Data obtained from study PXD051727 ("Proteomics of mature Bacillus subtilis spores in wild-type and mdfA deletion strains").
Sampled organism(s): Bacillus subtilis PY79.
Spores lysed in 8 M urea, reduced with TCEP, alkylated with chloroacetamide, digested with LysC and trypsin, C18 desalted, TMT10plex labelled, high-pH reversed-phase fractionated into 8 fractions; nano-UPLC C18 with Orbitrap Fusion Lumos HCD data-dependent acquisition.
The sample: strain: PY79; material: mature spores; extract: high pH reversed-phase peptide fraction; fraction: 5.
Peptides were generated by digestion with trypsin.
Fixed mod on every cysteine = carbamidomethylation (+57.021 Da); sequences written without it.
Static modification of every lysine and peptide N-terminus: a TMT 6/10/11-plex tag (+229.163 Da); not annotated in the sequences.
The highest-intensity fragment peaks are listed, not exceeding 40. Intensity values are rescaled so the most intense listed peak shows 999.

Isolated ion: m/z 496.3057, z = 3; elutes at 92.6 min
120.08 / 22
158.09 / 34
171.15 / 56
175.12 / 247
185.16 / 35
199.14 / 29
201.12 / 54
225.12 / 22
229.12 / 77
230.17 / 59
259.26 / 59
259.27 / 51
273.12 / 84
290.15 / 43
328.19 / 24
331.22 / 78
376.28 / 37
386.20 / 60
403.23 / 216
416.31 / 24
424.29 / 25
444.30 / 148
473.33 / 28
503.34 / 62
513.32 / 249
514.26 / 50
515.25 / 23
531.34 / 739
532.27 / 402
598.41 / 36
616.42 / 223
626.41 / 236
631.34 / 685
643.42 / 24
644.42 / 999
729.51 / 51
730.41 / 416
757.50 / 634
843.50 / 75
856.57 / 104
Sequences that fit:
  TLSLLVVELDR (confident, 99%)
Modifications: only the fixed ones; Elemental formula: C64[13C]4H120N15[15N]O20; Calculated mass: 1485.8969 Da; Bonds covered: 10 of 10; Species: Bacillus subtilis; Precursor neutral mass: 1485.895 Da; Order not shown by the fragments: none
What each peak is: b4 = 644.42, b3 = 531.34, y5 = 631.34, b5 = 757.50, y6 = 730.41, y4 = 532.27, b3-H2O = 513.32, y1 = 175.12, b4-H2O = 626.41, a4 = 616.42, y3 = 403.23, b2 = 444.30, b6 = 856.57, y2-NH3 = 273.12, b1 = 331.22, int VE = 229.12, y7 = 843.50, a3 = 503.34, y3-NH3 = 386.20, intact tag = 230.17, int VV-CO = 171.15, int LS = 201.12, a5 = 729.51, y4-H2O = 514.26, y2 = 290.15, y1-NH3 = 158.09, int VV = 199.14, int VVE = 328.19, a2 = 416.31, y4-NH3 = 515.25